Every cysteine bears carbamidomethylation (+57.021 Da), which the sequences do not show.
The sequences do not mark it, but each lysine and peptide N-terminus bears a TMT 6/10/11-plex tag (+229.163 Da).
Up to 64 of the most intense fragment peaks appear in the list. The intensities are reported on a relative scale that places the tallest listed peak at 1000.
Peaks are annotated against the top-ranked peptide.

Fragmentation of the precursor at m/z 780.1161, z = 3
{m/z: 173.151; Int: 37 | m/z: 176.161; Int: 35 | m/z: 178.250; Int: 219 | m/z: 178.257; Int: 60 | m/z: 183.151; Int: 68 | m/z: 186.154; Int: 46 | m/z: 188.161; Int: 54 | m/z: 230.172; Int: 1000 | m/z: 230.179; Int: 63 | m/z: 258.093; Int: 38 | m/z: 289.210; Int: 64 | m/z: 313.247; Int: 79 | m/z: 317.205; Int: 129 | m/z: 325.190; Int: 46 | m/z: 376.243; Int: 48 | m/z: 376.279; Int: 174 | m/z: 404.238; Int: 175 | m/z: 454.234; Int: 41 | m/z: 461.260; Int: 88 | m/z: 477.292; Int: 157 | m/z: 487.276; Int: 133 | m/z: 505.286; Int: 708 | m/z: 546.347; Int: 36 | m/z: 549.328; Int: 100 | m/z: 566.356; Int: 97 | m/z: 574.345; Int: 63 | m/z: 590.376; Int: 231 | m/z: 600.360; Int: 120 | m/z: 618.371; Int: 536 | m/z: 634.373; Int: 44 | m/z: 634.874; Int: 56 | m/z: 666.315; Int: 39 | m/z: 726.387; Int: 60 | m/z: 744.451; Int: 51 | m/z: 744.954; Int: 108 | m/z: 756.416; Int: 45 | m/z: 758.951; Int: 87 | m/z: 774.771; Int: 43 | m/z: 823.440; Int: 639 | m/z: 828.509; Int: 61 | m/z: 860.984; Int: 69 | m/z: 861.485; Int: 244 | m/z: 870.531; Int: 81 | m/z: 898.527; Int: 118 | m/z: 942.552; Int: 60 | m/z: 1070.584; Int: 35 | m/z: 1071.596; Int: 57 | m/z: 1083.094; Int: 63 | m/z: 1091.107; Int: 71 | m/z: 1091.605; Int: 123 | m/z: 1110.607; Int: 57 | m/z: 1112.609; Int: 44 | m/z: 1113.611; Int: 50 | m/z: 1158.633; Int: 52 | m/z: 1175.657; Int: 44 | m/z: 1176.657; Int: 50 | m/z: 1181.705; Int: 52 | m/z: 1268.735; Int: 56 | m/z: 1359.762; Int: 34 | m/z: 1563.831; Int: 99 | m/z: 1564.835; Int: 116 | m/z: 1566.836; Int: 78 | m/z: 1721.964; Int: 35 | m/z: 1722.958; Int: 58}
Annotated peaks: 376.279 [y1 +K], 566.356 [y2 +W(+3.99)], 726.387 [y3 +C], 823.440 [y4 +P], 634.373 [y6(2+) +SK], 860.984 [y10(2+)], 317.205 [b1 +S], 404.238 [b2 +S], 505.286 [b3 +T], 618.371 [b4 +I], 828.509 [b6 +PI], 942.552 [b7 +N], 1071.596 [b8 +E], 1158.633 [b9 +S], 549.328 [y2-NH3], 487.276 [b3-H2O], 600.360 [b4-H2O], 289.210 [a1], 376.243 [a2], 477.292 [a3], 590.376 [a4], 258.093 [internal-PC], 325.190 [internal-PIN], 454.234 [internal-PINE], 574.345 [internal-ESK], 898.527 [internal-PINESK], 230.172 [tag ion], 634.874 [y6(2+) 13C]
Putative peptide: SSTIPINESKPCW(+3.99)K - 90%
Mods: oxidation to kynurenine on W13 | Backbone bonds with an ion: 12 of 13 | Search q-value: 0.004 | Protein match: Transcriptional regulator, MerR family (Dhaf_4233, B8FUH0) | Residues: 92-105 | Organism: Desulfitobacterium hafniense | Measured neutral mass: 2337.326 Da | Residues whose order the peaks leave open: P5-I6

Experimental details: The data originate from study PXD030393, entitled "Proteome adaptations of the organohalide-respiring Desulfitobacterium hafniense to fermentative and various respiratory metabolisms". The origin of the sample is Desulfitobacterium hafniense DCB-2. Sample details: strain: DCB-2; material: cells; extract: OFF-Gel peptide fraction; fraction: 11. Proteins were cut into peptides with trypsin. Fragmentation by HCD; spectra measured on Orbitrap Fusion Lumos.